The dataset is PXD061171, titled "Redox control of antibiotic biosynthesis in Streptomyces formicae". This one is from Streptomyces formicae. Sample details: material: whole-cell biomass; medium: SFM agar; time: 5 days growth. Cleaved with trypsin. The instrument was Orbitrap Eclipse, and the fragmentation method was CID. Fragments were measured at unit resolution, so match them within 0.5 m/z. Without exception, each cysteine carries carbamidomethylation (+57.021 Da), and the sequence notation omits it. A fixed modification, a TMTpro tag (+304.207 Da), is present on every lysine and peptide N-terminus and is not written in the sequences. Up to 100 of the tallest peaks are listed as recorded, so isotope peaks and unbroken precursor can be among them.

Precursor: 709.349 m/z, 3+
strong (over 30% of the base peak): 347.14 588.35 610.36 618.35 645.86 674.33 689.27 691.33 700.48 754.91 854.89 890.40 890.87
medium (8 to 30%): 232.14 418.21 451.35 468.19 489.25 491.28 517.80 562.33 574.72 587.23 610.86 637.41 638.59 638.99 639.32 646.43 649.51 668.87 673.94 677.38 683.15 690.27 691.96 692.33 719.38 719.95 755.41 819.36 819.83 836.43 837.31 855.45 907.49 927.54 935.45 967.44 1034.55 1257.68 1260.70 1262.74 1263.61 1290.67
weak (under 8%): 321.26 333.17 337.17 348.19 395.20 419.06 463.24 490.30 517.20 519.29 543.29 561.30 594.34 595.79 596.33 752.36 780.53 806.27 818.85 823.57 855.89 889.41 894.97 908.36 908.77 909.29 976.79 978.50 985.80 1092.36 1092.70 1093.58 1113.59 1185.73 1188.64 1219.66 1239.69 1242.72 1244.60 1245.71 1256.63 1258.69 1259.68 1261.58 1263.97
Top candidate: EATAEEVNAAFAEAADGR, almost certain
Modifications: only the fixed ones
Molecular formula: C83[13C]7H141N23[15N]2O34
Monoisotopic mass: 2125.0248 Da
Bond coverage: 12 of 17
Source protein: NAD-dependent glyceraldehyde-3-phosphate dehydrogenase (KY5_7208, A0A291QL37)
Protein positions: 254-271
Organism: Streptomyces formicae
Residues the ladder does not order: E1-A4, G17-R18
Peak assignments: y2 (232.14), y3 (347.14), y4 (418.21), y4 isotope (419.06), y5 (489.25), y5 isotope (490.30), b3-H2O (588.35), y12++ (596.33), b9++ (610.36), y6 (618.35), b10++ (645.86), b4 (677.38), y7 (689.27), y7 isotope (690.27), b11++ (719.38), b12++ (754.91), y8-NH3 or b13++ (819.36), y8 (836.43), y8 isotope (837.31), b14++ (854.89), y9-H2O (889.41), b15++ (890.40), y9 or a6 (907.49), b6 (935.45), b17-H2O++ (967.44), y10 (978.50), b7 (1034.55), b9 (1219.66), b10 (1290.67)